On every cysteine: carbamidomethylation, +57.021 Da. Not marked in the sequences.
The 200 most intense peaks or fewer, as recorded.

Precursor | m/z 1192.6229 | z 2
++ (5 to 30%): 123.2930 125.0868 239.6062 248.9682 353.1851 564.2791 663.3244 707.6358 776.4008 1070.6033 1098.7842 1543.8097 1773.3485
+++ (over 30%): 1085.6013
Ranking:
  ELQQTAAVTEEVPIVIGGECIK | 60%
Annotated peaks:
- 353.1851: b3-H2O
- 663.3244: y6
- 776.4008: y7
- 1085.6013: y10
- 1543.8097: y14

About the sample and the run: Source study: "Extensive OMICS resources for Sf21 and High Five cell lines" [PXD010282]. Species listed for the study: Spodoptera frugiperda and Trichoplusia ni. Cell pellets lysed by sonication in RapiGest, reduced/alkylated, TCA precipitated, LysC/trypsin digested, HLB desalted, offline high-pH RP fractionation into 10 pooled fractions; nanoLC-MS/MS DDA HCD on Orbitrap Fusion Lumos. Recorded for this sample: strain: High Five; material: cells; extract: tryptic peptides, high pH reversed-phase prefractionated; method: MaxQuant Andromeda peak list, HCD FTMS. The sample was digested using trypsin. Fragment peaks have been charge-reduced to 1+ wherever their charge could be determined.